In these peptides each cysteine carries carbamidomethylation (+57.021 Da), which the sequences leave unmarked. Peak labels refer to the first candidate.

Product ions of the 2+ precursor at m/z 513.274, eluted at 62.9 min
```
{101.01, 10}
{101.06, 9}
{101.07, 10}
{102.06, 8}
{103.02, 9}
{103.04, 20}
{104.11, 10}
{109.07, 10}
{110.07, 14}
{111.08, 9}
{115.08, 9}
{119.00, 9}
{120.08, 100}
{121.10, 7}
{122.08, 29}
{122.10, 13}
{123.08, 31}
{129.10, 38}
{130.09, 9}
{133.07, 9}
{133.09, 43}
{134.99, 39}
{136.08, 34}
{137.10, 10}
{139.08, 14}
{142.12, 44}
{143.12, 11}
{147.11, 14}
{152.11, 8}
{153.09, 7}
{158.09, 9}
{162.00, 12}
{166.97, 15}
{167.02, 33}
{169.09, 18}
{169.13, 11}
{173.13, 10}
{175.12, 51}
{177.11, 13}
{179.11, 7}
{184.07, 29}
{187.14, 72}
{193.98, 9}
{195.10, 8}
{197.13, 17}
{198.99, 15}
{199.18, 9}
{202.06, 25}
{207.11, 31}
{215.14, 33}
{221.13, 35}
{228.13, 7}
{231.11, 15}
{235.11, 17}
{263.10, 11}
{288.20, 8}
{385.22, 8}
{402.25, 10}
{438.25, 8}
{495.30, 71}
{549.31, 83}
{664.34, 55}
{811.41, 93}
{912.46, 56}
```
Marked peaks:
175.12,y1 +R
288.20,y2 +L
402.25,y3 +N
549.31,y4 +F
664.34,y5 +D
811.41,y6 +F
912.46,y7 +T
215.14,b2 +IT
158.09,y1-NH3
385.22,y3-NH3
197.13,b2-H2O
187.14,a2
120.08,imm(F)
Sequence: ITFDFNLR, almost certain
PTMs: none; Chemical formula: C48H72N12O13; Theoretical neutral mass: 1024.5342 Da; Cleavages seen: 7 of 7; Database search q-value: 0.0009; Stretches of unproven order: none

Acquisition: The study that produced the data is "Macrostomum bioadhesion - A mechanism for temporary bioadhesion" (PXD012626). Sample source (organism): Macrostomum lignano. Sample details: strain: DV1. Enzymatic digestion was performed using trypsin. The peptide ions were fragmented by HCD; the mass spectrometer was Q Exactive.